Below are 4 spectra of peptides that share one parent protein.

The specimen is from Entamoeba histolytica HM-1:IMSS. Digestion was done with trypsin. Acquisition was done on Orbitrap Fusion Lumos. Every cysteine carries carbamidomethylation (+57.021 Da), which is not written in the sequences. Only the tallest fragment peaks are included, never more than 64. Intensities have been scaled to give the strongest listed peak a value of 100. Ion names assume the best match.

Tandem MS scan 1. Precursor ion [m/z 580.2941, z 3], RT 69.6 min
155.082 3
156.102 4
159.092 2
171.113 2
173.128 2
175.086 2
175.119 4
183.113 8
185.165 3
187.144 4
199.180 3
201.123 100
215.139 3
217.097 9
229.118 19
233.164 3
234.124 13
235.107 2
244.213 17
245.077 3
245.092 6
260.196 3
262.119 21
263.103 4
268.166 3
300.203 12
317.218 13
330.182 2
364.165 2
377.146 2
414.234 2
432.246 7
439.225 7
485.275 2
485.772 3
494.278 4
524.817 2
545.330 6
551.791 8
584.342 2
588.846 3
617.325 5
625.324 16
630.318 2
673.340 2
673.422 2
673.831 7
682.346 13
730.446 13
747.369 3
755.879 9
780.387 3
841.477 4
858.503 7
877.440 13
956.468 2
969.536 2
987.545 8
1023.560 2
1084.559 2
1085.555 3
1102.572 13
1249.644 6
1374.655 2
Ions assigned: 260.196 (y2), 317.218 (y3), 432.246 (y4), 545.330 (y5), 673.422 (y6), 730.446 (y7), 858.503 (y8), 987.545 (y9), 494.278 (y9²⁺), 1102.572 (y10), 551.791 (y10²⁺), 1249.644 (y11), 625.324 (y11²⁺), 682.346 (y12²⁺), 755.879 (y13²⁺), 229.118 (b2), 414.234 (y4-H2O), 841.477 (y8-NH3), 969.536 (y9-H2O), 485.275 (y9-H2O²⁺), 1084.559 (y10-H2O), 1085.555 (y10-NH3), 673.340 (y12-H2O²⁺), 673.831 (y12-NH3²⁺), 747.369 (y13-NH3²⁺), 201.123 (a2), 171.113 (GI internal), 234.124 (FN-CO internal), 235.107 (FD-CO internal), 245.077 (DE internal), 262.119 (FN internal), 263.103 (FD internal), 377.146 (NFD internal)
Proposed peptide: DLFNFDEQGKIDGIK, probability 0.99

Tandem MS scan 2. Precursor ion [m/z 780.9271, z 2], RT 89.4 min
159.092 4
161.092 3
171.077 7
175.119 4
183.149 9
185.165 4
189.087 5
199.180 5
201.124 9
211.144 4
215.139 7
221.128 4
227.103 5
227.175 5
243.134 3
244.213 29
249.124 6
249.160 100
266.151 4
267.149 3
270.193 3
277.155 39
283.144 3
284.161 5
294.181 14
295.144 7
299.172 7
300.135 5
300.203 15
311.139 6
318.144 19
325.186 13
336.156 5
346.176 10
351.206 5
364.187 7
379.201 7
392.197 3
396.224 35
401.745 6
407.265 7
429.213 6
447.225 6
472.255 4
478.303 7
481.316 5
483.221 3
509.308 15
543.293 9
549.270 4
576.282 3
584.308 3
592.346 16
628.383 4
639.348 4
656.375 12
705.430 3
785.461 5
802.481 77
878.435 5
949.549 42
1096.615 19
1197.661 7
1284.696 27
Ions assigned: 294.181 (y2), 407.265 (y3), 478.303 (y4), 592.346 (y5), 705.430 (y6), 802.481 (y7), 401.745 (y7²⁺), 949.549 (y8), 1096.615 (y9), 1197.661 (y10), 1284.696 (y11), 277.155 (b2), 364.187 (b3), 785.461 (y7-NH3), 346.176 (b3-H2O), 447.225 (b4-H2O), 249.160 (a2), 161.092 (ST-CO internal), 171.077 (ST-H2O internal), 183.149 (PI-CO internal), 189.087 (ST internal), 201.124 (LS internal), 211.144 (PI internal), 221.128 (TF-CO internal), 249.124 (TF internal), 267.149 (FF-CO internal), 295.144 (FF internal), 299.172 (INA internal), 318.144 (STF-H2O internal), 325.186 (PIN internal), 336.156 (STF internal), 392.197 (FFP internal), 396.224 (PINA internal), 472.255 (FPIN internal), 483.221 (STFF internal), 509.308 (PINAI internal), 656.375 (PINAIF internal)
Proposed peptide: YLSTFFPINAIFK, probability 0.99

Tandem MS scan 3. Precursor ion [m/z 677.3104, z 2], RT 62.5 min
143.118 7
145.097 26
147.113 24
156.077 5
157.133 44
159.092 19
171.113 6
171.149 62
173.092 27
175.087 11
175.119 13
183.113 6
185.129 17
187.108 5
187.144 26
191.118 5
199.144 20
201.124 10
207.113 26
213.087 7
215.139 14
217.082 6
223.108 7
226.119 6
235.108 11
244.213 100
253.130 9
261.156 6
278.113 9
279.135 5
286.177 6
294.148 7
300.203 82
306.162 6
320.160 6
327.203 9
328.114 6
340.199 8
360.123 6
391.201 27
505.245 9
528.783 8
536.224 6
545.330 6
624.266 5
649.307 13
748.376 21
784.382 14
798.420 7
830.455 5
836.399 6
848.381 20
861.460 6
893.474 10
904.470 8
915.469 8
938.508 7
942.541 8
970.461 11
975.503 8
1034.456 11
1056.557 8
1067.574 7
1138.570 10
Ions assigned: 147.113 (y1), 294.148 (y2), 391.201 (y3), 505.245 (y4), 848.381 (y7), 1034.456 (y8), 173.092 (b2), 320.160 (b3), 327.203 (y3-CH4SO), 784.382 (y7-CH4SO), 970.461 (y8-CH4SO), 145.097 (a2), 159.092 (imm(W))
Proposed peptide: TAFWDEVNPM[+15.9949]K, probability 0.99
Probable second peptide in the scan: TIYNIVLSCNR, charge 2, m/z 676.85; its peaks: 175.119 (y1), 215.139 (b2), 536.224 (y4), 649.307 (y5), 748.376 (y6), 861.460 (y7), 975.503 (y8), 1138.570 (y9)

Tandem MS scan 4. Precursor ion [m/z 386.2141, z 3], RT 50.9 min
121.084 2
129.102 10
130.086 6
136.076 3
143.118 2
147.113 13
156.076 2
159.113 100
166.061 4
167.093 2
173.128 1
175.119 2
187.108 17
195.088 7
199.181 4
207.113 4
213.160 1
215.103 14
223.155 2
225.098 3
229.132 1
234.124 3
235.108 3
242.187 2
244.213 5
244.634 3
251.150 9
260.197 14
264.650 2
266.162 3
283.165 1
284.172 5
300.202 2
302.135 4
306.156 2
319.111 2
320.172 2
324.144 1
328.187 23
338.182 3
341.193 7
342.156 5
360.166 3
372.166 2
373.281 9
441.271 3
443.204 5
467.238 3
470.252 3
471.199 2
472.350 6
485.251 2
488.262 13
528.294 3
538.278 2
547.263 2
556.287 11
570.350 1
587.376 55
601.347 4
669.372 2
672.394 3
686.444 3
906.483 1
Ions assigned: 147.113 (y1), 284.172 (y2), 341.193 (y3), 488.262 (y4), 244.634 (y4²⁺), 601.347 (y5), 906.483 (y8), 251.150 (b2), 338.182 (b3), 485.251 (b4), 556.287 (b5), 669.372 (b6), 129.102 (y1-H2O), 130.086 (y1-NH3), 266.162 (y2-H2O), 470.252 (y4-H2O), 320.172 (b3-H2O), 467.238 (b4-H2O), 234.124 (b4-H2O²⁺), 538.278 (b5-H2O), 223.155 (a2), 528.294 (a5), 342.156 (FGH internal), 372.166 (HSF internal), 443.204 (HSFA internal)
Proposed peptide: IHSFALFGHK, probability 0.99

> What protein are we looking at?
Ikappab kinase complex-associated protein (EHI_151220, C4LSG5).

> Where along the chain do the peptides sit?
TAFWDEVNPMK (264-274), IHSFALFGHK (480-489), DLFNFDEQGKIDGIK (697-711), YLSTFFPINAIFK (712-724).

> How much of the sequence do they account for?
Residue count: 49 covered of 759 total (6%).